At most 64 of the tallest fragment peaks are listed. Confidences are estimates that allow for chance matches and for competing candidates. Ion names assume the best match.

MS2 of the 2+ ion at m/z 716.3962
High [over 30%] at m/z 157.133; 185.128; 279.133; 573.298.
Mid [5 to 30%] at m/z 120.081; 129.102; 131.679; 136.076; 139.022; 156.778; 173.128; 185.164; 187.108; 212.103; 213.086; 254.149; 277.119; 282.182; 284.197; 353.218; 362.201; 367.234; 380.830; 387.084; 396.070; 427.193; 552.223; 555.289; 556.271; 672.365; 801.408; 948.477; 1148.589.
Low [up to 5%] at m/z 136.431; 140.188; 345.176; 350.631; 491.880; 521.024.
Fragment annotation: 362.201 (y3 +SQK); 573.298 (y5 +PN); 672.365 (y6 +V); 801.408 (y7 +E); 948.477 (y8 +F); 1148.589 (y10 +SI); 185.128 (b2 +AL); 284.197 (b3 +V); 129.102 (y1-H2O); 345.176 (y3-NH3); 555.289 (y5-H2O); 556.271 (y5-NH3); 353.218 (b4-H2O); 157.133 (a2); 187.108 (VS internal); 212.103 (PN internal); 277.119 (FE internal); 427.193 (PNSQ internal); 120.081 (imm. F)
Ranking:
* ALVSIFEVPNSQK [0.99]
Theoretical neutral mass: 1430.7769 Da
Intensity explained: 69%
Bonds covered: 7 of 12
Source protein: Glucosamine-6-phosphate deaminase (GCM10007049_24380, A0A918USP8)
Position in protein: 517-529
Species: Echinicola pacifica

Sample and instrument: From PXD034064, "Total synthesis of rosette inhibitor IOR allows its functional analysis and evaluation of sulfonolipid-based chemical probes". Peptides were generated by digestion with trypsin.